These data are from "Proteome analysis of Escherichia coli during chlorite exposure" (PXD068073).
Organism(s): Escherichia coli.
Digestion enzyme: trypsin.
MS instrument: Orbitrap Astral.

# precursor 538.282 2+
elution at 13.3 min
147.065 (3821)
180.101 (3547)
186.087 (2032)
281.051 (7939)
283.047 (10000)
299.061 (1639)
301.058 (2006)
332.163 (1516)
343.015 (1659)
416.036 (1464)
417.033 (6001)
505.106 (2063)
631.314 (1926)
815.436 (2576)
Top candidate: LM(+15.99)AIQEQAR (high, 90%)
Elemental formula: C44H78N14O15S
Calculated mass: 1074.5492 Da
Share of listed intensity explained: 12%
Bond coverage: 3 of 8
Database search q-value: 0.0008
Species: Escherichia coli
Residues the ladder does not order: L1-M2, Q5-R9
Fragment matches: 332.163: b3; 631.314: y5; 815.436: y7